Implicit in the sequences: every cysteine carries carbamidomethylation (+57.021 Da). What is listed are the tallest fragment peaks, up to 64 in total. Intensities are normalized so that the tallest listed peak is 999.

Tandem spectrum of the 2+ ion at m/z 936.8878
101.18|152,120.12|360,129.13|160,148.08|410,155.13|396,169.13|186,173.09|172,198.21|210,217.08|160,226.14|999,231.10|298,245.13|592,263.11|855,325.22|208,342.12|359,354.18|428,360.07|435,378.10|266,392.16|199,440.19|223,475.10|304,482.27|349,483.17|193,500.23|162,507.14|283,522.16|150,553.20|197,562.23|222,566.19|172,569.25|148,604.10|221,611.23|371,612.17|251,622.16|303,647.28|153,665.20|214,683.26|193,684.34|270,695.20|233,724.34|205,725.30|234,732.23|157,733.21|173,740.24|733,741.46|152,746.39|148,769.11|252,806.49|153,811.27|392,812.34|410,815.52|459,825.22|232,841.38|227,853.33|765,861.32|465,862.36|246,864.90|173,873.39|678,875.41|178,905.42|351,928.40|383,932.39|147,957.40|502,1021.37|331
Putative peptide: ATAPVKDEYEFDEDDE (very high, 99%)
Elemental formula: C80H113N17O35
Calculated mass: 1871.7585 Da
Precursor mass error: +1.4 ppm
Cleavages seen: 11 of 15
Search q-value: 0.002
Observed mass: 1871.761 Da
Peptide ends: one end was not made by the enzyme
Order taken from the database: A1-T2, P4-V5, K6-D7, Y9-E10
Peak annotations:
y1 +E	148.08
y2 +D	263.11
y3 +D	378.10
y4 +E	507.14
y5 +D	622.16
y6 +F	769.11
y13^2+	815.52
b2 +AT	173.09
b5 +APV	440.19
b7 +KD	683.26
b8 +E	812.34
y5-H2O	604.10
b2-H2O	155.13
b3-H2O	226.14
imm. F	120.12

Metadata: Proteolysis: trypsin. MS/MS fragmentation: HCD. The fragment scans are low resolution (about ±0.5 m/z).